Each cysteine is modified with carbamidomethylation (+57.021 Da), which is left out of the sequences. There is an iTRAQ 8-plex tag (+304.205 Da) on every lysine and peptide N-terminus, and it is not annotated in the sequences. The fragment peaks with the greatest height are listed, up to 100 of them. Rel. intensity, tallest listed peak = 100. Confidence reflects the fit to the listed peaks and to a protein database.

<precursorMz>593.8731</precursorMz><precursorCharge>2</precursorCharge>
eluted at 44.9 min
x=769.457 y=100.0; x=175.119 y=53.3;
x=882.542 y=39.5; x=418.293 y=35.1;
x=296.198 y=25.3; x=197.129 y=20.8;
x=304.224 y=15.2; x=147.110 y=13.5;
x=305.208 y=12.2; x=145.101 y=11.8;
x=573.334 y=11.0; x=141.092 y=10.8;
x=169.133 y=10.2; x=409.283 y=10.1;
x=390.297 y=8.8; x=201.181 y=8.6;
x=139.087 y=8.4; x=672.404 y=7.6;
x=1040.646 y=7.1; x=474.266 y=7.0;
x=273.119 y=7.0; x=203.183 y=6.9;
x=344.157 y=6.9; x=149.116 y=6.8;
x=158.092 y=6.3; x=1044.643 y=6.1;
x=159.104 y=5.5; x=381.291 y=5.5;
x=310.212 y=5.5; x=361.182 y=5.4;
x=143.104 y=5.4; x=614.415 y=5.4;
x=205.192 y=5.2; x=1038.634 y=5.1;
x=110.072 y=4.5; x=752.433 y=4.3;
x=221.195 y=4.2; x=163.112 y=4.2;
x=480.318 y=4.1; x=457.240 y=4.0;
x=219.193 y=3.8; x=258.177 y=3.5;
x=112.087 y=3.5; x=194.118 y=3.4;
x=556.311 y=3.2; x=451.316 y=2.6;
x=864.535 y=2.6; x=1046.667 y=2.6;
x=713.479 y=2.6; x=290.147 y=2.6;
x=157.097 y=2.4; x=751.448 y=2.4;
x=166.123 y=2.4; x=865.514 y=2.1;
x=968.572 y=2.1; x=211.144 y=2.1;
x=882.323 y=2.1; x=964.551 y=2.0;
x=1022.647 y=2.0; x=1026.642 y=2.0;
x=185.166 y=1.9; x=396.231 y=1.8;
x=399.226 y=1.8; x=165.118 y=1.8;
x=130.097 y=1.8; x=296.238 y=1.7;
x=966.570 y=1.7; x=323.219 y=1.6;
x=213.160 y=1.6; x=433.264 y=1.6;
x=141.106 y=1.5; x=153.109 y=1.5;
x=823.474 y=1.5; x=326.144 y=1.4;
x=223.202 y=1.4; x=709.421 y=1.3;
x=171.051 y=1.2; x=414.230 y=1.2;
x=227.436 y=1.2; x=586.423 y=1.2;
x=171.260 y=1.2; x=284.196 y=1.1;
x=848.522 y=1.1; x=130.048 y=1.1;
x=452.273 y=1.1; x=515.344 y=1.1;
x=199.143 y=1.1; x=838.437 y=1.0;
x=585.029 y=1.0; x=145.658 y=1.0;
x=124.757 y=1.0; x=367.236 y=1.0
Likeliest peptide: LPVVLADR
Estimated probability: 99%
Mods: only the fixed ones
Molecular formula: C47[13C]7H95N14[15N]O14
Theoretical neutral mass: 1185.7388 Da
Intensity explained: 57%
Bonds covered: 7 of 7
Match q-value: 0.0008
Labelled peaks: Imm-R-NH3 112.087, y1-NH3 158.092, internal PV-CO 169.133, y1 175.119, internal VL-CO 185.166, internal PV 197.129, internal VV 199.143, internal VL 213.160, y2-NH3 273.119, internal VLA 284.196, y2 290.147, internal PVV 296.198, y3-NH3 344.157, y3 361.182, a1 390.297, internal VLAD 399.226, internal PVVL 409.283, b1 418.293, y4-NH3 457.240, y4 474.266, internal PVVLA 480.318, b2 515.344, y5-NH3 556.311, y5 573.334, a3 586.423, b3 614.415, y6 672.404, b4 713.479, y7-H2O 751.448, y7-NH3 752.433, y7 769.457

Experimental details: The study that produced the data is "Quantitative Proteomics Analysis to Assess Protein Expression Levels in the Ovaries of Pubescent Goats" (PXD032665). The sample was taken from Capra hircus. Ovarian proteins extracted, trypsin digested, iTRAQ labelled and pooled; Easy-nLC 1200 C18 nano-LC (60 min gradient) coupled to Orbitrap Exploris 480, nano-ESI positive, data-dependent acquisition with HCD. Sample conditions: strain: Anhui white goat; material: ovary; itraq mix: prepubertal and pubertal ovaries. Peptides were generated by digestion with trypsin.